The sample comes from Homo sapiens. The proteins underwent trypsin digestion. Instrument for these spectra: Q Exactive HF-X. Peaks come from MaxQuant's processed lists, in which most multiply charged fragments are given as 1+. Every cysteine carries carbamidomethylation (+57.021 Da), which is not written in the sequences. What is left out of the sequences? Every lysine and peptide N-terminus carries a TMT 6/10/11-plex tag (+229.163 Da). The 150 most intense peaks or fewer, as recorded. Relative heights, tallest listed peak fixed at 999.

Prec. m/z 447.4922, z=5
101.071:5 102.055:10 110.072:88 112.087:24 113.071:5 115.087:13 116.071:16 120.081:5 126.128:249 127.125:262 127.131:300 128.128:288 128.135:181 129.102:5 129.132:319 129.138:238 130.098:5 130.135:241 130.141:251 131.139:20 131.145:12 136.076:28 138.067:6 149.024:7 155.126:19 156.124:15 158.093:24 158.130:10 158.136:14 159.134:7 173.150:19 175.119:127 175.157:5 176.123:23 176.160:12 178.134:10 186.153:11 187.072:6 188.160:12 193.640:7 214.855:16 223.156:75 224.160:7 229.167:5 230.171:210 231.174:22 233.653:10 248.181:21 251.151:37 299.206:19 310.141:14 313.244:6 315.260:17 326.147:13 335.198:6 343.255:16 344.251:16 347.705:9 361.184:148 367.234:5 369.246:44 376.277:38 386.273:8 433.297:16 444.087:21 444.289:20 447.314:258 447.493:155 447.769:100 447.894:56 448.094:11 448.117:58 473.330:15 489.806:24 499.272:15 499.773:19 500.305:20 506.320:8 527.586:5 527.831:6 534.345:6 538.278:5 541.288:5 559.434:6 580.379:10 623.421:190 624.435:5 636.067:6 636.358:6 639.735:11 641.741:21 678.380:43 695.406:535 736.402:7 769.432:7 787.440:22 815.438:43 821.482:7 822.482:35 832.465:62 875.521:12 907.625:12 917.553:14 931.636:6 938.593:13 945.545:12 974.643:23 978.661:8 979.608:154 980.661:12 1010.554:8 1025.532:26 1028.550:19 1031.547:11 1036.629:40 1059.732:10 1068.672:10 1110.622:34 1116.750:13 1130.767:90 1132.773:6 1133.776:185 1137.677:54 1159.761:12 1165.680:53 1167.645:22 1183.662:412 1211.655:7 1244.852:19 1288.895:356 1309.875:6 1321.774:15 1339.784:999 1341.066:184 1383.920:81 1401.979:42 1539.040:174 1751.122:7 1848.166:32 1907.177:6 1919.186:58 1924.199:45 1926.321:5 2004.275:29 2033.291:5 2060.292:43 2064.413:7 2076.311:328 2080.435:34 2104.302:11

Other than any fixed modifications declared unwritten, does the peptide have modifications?
The answer is no.

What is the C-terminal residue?
Lysine, K.

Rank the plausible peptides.
RPPDHIPKKTK (99%)

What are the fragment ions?
H immonium (110.072), R-17 immonium (112.087), reporter ion (126.128), reporter ion (127.125), reporter ion (127.131), reporter ion (128.128), reporter ion (128.135), reporter ion (129.132), reporter ion (129.138), reporter ion (130.135), reporter ion (130.141), reporter ion (131.139), reporter ion (131.145), b1(2+) (193.640), cleaved tag (230.171), cleaved tag iso1 (231.174), b2-17(2+) (233.653), int. PPD (310.141), y1 (376.277), b1 (386.273), precursor-17(5+) (444.087), precursor-17(5+) iso1 (444.289), precursor(5+) (447.493), b3 (580.379), b4-17 (678.380), b4 (695.406), b5-17 (815.438), b5 (832.465), a6 (917.553), b6 (945.545), y5 (1288.895), y6 (1401.979), y7 (1539.040), y9 (1751.122), y10 (1848.166)

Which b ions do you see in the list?
b1, b3, b4, b5 and b6.

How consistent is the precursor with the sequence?
The calculated m/z is 447.4921, so the error is +0.2 ppm.